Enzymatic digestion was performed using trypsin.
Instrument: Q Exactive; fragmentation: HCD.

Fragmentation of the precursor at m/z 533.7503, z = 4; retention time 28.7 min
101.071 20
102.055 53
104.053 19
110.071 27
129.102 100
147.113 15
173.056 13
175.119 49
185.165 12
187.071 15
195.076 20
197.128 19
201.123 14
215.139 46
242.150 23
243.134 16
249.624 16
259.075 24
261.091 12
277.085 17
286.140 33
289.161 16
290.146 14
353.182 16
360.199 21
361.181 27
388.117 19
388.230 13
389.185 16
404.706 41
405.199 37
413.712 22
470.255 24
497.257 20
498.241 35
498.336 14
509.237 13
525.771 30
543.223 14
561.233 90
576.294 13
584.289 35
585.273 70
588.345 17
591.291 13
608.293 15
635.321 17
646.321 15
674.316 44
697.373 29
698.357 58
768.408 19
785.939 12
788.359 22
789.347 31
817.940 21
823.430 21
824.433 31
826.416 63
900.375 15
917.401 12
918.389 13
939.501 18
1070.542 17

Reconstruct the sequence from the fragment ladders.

The 4+ precursor at m/z 533.7503 corresponds to a neutral mass of 2130.972 Da.

With water plus a proton (19.018) as the starting point, the y ladder from the C-terminus reads:
y1 175.119: +156.101 = R
y2 290.146: +115.027 = maybe D
y3 361.181: +71.035 = A
y4 498.241: +137.060 = H
y5 585.273: +87.032 = S
y6 698.357: +113.084 = L/I
y7 826.416: +128.059 = Q
y8 939.501: +113.085 = L/I
Subtract the last y ion from the whole peptide (MH+): 1192.48 = an unresolved gap

b ladder, read from the N-terminal end, beginning with a proton (1.007):
b? 389.185: +388.178 = an unresolved gap
b? 561.233: +172.048 = a gap that could be D + G
b? 674.316: +113.083 = L/I
b? 788.359: +114.043 = N
b? 917.401: +129.042 = E

From b 917.401, y 939.501 and the neutral mass: 276.08 = a gap that could be E + M(+15.99)

Partial sequence: [gap 388.178][gap 172.048]LNE[gap 276.08]LQLSHA[gap 115.027]R. I and L are not distinguished.

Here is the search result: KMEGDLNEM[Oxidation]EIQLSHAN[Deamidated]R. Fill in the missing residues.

KME accounts for the 388.178 gap (calc. 388.178).
GD accounts for the 172.048 gap (calc. 172.048).
M[Oxidation]E accounts for the 276.08 gap (calc. 276.078).
N[Deamidated] accounts for the 115.027 gap (calc. 115.027).
The whole peptide comes to 2130.967 Da, against 2130.972 measured.

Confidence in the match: fairly high
Interpreted peaks: b5+ = 561.233; y5+ = 585.273; y7+ = 826.416; y6+ = 698.357; immonium E = 102.055; y1+ = 175.119; int. EI-CO = 215.139; b6+ = 674.316; y7-H2O++ = 404.706; y7-NH3++ = 405.199; y4+ = 498.241; int. GDL = 286.140; y9-H2O++ = 525.771; y3+ = 361.181; immonium H = 110.071; y8++ = 470.255; int. EM[Oxidation]-H2O = 259.075; int. IQ = 242.150; b7+ = 788.359; y7++ = 413.712; immonium Q = 101.071; immonium M = 104.053; y8+ = 939.501; int. EM[Oxidation] = 277.085; b3+ = 389.185; y4++ = 249.624; int. EI = 243.134; y10++ = 608.293; int. EG = 187.071; b8-NH3+ = 900.375; a6+ = 646.321; y2+ = 290.146; int. LS = 201.123; b5-H2O+ = 543.223; int. GD = 173.056; y10-CH4SO++ = 576.294; b8+ = 917.401; int. ME = 261.091